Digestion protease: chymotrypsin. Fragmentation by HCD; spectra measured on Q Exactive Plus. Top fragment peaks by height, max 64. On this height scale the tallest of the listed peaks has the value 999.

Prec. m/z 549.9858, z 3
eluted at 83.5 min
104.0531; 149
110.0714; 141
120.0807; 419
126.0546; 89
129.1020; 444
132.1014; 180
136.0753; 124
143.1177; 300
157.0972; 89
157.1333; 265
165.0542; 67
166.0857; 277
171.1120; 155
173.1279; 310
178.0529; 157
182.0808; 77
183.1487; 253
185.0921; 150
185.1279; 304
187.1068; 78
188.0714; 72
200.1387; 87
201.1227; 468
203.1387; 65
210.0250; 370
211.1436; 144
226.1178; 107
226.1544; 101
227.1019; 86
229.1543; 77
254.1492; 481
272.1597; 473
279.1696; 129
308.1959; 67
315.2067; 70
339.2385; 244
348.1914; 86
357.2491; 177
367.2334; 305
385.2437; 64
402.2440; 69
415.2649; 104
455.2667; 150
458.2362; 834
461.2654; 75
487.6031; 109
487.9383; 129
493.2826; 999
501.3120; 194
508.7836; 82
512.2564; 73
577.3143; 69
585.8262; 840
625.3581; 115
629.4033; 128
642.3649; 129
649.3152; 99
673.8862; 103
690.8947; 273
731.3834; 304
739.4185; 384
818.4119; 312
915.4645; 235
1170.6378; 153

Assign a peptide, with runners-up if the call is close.
GLPPLPEDSIKVIRN (secure)

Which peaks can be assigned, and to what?
143.1177 (a2); 171.1120 (b2); 308.1959 (internal-LPP); 315.2067 (y5 2+); 402.2440 (y3); 415.2649 (y7 2+); 493.2826 (y13 3+); 501.3120 (y4); 577.3143 (y10-NH3 2+); 585.8262 (y10 2+); 629.4033 (y5); 642.3649 (y11 2+); 649.3152 (internal-PPLPED); 690.8947 (y12 2+); 739.4185 (y13 2+); 1170.6378 (y10)